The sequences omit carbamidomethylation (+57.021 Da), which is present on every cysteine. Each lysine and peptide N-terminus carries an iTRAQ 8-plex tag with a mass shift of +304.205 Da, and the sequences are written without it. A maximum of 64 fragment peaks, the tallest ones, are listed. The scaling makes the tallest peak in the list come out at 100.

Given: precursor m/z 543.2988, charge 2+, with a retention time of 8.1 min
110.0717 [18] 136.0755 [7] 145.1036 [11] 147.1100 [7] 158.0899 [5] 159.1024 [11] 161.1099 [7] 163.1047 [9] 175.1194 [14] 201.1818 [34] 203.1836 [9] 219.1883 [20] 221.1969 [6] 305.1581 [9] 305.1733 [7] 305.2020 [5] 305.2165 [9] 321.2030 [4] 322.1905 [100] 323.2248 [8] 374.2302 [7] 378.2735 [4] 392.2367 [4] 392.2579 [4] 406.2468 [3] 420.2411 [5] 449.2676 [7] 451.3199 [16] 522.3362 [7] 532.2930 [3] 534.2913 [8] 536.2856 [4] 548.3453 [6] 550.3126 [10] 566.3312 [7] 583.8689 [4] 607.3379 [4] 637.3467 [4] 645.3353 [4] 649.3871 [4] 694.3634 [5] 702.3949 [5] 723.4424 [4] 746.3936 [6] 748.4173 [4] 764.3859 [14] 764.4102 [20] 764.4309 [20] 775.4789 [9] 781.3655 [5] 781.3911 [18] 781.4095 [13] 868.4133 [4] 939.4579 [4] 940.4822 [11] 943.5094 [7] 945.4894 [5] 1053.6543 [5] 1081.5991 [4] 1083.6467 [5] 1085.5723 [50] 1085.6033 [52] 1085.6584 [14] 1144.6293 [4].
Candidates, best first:
1. SGTVDFR, 0.99
Monoisotopic mass: 1084.5820 Da
Explained intensity: 29%
Bond coverage: 6 of 6
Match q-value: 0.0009
Residues the ladder does not order: none
Identified fragments: y1 (175.1194) | y2 (322.1905) | y4 (536.2856) | y6 (694.3634) | b2 (449.2676) | b3 (550.3126) | b4 (649.3871) | b5 (764.4102) | y1-17 (158.0899) | y2-17 (305.1581) | b5-18 (746.3936) | precursor-18(2+) (534.2913) | whole tag (305.2165)

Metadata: The sample comes from Arachis hypogaea. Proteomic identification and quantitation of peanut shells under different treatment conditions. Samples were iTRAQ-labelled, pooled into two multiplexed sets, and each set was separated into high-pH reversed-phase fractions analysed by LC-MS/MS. Conditions of this sample: run type: fraction series; material: shell; extract: high-pH reversed-phase peptide fraction; itraq channels: mixed treatment conditions. The proteins had been digested by trypsin. Measured on TripleTOF 5600.